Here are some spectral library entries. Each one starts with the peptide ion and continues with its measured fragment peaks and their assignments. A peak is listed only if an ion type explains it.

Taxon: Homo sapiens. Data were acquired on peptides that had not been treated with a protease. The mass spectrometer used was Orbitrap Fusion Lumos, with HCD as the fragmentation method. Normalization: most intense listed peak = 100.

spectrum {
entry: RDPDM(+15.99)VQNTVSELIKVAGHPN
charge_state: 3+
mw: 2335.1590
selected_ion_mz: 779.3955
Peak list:
110.071 ... 11 <H immonium>; 173.128 ... 22 <int TV-28>; 201.123 ... 30 <int TV>; 213.087 ... 8 <y2-17>; 216.098 ... 7 <int NT>;
217.083 ... 6 <int SE>; 230.113 ... 100 <y2>; 242.187 ... 7 <int IK>; 266.125 ... 6 <int AGH>; 272.135 ... 14 <b2>;
316.129 ... 6 <b5(2+)>; 365.194 ... 9 <int VAGH>; 424.194 ... 10 <y4>; 484.214 ... 20 <b4>; 495.232 ... 12 <y5>;
528.230 ... 19 <b9-18(2+)>; 537.238 ... 24 <b9(2+)>; 577.769 ... 8 <b10-18(2+)>; 578.269 ... 11 <b10-18(2+) iso1>; 594.300 ... 22 <y6>;
630.285 ... 6 <b11(2+)>; 631.252 ... 11 <b5>; 685.805 ... 6 <b12-18(2+)>; 722.395 ... 30 <y7>; 730.317 ... 17 <b6>;
751.353 ... 7 <b13(2+)>; 758.060 ... 23 <prec-64(3+)>; 773.717 ... 14 <prec-17(3+)>; 835.482 ... 21 <y8>; 858.380 ... 18 <b7>;
921.473 ... 8 <b16(2+)>; 948.562 ... 6 <y9>; 972.422 ... 8 <b8>; 1045.531 ... 11 <b19-17(2+)>; 1054.034 ... 43 <b19(2+)>;
1073.470 ... 14 <b9>; 1164.639 ... 31 <y11>; 1172.536 ... 12 <b10>; 1388.609 ... 17 <b12>; 1501.705 ... 10 <b13>;
1614.770 ... 7 <b14>
}
Probability: 99%

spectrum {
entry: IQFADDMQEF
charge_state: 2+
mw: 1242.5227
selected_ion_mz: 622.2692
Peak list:
120.081 ... 100 <F immonium>; 166.086 ... 77 <y1>; 225.124 ... 13 <b2-17>; 242.150 ... 51 <b2>; 277.118 ... 66 <y2-18>;
302.097 ... 8 <int ADD>; 347.170 ... 7 <int QFA>; 389.219 ... 12 <b3>; 405.176 ... 8 <y3-18>; 449.166 ... 15 <int FADD>;
460.255 ... 13 <b4>; 462.198 ... 7 <int QFAD>; 558.257 ... 7 <b5-17>; 690.310 ... 48 <b6>; 803.343 ... 13 <b7-18>;
821.350 ... 10 <b7>
}
Probability: 99%